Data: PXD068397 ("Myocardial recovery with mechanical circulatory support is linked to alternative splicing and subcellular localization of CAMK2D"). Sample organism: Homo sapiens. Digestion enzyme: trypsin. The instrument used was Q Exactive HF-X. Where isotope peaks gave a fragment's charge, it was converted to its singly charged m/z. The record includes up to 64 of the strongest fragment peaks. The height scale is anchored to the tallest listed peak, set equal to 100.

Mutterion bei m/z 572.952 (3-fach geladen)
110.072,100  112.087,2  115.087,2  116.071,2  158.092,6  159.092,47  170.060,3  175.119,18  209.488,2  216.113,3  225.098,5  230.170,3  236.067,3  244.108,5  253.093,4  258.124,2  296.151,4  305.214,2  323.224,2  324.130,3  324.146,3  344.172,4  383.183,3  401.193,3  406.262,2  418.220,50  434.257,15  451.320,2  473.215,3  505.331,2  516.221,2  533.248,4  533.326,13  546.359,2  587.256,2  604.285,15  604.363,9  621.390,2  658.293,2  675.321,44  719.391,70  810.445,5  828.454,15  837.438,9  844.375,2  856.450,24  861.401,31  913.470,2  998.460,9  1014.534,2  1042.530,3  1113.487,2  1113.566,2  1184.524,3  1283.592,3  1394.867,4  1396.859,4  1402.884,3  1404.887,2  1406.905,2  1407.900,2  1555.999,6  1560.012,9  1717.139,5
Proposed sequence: (tmtpro)-EVADHWAADGWR, probability 0.99
PTMs: a TMTpro tag on the N-terminus; Formula: C71[13C]7H110N20[15N]2O22; Monoisotopic mass: 1715.8341 Da; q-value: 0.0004; Observed mass: 1715.834 Da
Annotated peaks: 175.119 y1, 418.220 y3, 533.248 y4, 604.285 y5, 675.321 y6, 861.401 y7, 998.460 y8, 1113.487 y9, 1184.524 y10, 1283.592 y11, 434.257 b1, 533.326 b2, 604.363 b3, 719.391 b4, 856.450 b5, 1042.530 b6, 1113.566 b7, 158.092 y1-NH3, 344.172 y2-NH3, 401.193 y3-NH3, 516.221 y4-NH3, 258.124 y4-H2O^2, 587.256 y5-NH3, 658.293 y6-NH3, 844.375 y7-NH3, 406.262 a1, 505.331 a2, 828.454 a5, 1014.534 a6, 216.113 internal GW-CO, 225.098 internal DH-CO, 244.108 internal GW, 253.093 internal DH, 296.151 internal HW-CO, 324.130 internal ADH, 324.146 internal HW, 110.072 immonium H, 112.087 immonium R-NH3, 159.092 immonium W, 305.214 cleaved tag